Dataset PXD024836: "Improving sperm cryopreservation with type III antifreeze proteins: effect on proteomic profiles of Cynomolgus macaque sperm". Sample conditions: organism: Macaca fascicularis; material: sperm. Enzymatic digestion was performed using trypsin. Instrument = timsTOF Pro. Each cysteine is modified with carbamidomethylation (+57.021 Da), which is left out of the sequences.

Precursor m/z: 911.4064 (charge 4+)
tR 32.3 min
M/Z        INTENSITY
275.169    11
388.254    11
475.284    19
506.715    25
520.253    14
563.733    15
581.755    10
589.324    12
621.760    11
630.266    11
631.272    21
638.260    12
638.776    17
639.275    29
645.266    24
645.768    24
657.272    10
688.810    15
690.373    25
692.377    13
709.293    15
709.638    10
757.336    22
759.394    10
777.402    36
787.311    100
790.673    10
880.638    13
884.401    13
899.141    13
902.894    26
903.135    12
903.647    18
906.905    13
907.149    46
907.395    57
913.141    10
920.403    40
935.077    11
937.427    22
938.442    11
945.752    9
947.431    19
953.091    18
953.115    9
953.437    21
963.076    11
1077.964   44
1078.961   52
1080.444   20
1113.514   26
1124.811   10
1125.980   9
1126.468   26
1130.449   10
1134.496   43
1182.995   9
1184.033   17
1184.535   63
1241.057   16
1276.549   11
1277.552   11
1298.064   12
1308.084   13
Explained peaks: 275.17 = y2; 388.25 = y3; 475.28 = y4; 506.72 = b9++; 563.73 = b10++; 581.76 = y10++; 589.32 = y5; 630.27 = y11-NH3++; 631.27 = internal PQNYQ; 638.26 = b6-H2O; 638.78 = y11++; 645.27 = b11++; 645.77 = b11++ 13C; 690.37 = y6; 709.29 = b12++; 759.39 = y7-H2O; 777.40 = y7; 787.31 = b7; 906.91 = p-H2O++++; 907.15 = p-NH3++++; 907.40 = p-NH3++++ 13C; 920.40 = y8-NH3; 937.43 = y8; 947.43 = y17-NH3++; 1077.96 = b19++; 1113.51 = y20++; 1125.98 = b20-NH3++; 1126.47 = b10; 1134.50 = b20++; 1184.03 = b21++; 1241.06 = b22++; 1276.55 = y11; 1277.55 = y11 13C; 1298.06 = b23++
What it could be:
#1 CIHSSAMPQNYQDSLGHEVIVNNQ[Ammonia-loss]CSTNSLQK (50%)
#2 CIHSSAMPQNYQDSLGHEVIVNN[Ammonia-loss]QCSTNSLQK (35%)
The fragments leave the site open.